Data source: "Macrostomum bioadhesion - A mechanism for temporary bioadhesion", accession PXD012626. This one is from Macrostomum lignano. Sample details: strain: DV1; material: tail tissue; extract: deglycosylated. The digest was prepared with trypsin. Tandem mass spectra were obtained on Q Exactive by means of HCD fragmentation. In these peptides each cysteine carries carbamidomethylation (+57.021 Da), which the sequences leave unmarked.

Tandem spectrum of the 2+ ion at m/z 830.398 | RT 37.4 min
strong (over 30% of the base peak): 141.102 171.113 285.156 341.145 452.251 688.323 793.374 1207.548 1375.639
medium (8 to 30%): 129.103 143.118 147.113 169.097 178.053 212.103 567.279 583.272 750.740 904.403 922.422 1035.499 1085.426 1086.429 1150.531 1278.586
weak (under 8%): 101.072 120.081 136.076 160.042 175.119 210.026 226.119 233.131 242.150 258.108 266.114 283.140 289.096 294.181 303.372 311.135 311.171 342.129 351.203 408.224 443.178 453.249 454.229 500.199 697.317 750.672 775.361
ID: VANPAGDLEPEDTGFK (confidence 99%)
Mods: none
Elemental formula: C72H110N18O27
Monoisotopic mass: 1658.7788 Da
Intensity explained: 84%
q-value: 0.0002
Measured neutral mass: 1658.781 Da
Residues whose order the peaks leave open: V1-A2, P10-E11
Labelled peaks:
- 120.081: imm F
- 129.103: y1-H2O
- 141.102: internal PA-CO
- 143.118: a2
- 147.113: y1
- 169.097: internal PA
- 171.113: b2
- 212.103: internal NP
- 226.119: internal PAG
- 283.140: internal ANP
- 285.156: b3
- 294.181: y2
- 341.145: internal PAGD
- 342.129: internal PED
- 351.203: y3
- 443.178: internal PEDT
- 452.251: y4
- 453.249: b5
- 454.229: internal PAGDL
- 500.199: internal PEDTG
- 567.279: y5
- 583.272: internal PAGDLE
- 688.323: y13++
- 775.361: y7-H2O
- 793.374: y7
- 904.403: y8-H2O
- 922.422: y8
- 1035.499: y9
- 1150.531: y10
- 1207.548: y11
- 1278.586: y12
- 1375.639: y13